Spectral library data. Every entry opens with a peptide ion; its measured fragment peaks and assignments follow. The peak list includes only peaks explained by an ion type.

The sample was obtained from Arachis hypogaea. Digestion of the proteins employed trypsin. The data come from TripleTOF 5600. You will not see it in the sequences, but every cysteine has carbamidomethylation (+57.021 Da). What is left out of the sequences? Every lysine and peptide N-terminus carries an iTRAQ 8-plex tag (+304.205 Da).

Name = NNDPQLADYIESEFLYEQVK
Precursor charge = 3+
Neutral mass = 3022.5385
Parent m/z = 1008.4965
peak_mz | INTENSITY % | ion
136.074 | 41 | immonium Y
217.080 | 6 | int ES
226.117 | 10 | int PQ
243.135 | 5 | int IE
249.159 | 9 | int YI-CO
251.102 | 5 | int DY-CO
261.160 | 4 | int FL
277.155 | 6 | int YI
279.098 | 4 | int DY
293.115 | 5 | int YE
300.156 | 9 | int LAD
305.212 | 7 | whole tag
364.148 | 4 | int SEF
419.252 | 11 | b1+
421.167 | 4 | int YEQ
451.317 | 41 | y1+
533.296 | 12 | b2+
533.320 | 4 | y6-H2O++
550.385 | 22 | y2+
631.302 | 6 | b3-NH3+
648.331 | 100 | b3+
661.409 | 4 | y3-NH3+
678.445 | 8 | y3+
745.369 | 4 | b4+
807.475 | 8 | y4+
856.416 | 4 | b5-NH3+
873.433 | 8 | b5+
970.554 | 22 | y5+
986.523 | 23 | b6+
1057.574 | 10 | b7+
1083.624 | 4 | y6+
1155.578 | 4 | b8-NH3+
1172.580 | 13 | b8+
1335.643 | 6 | b9+
1448.738 | 10 | b10+
$$$$
Match probability: 99%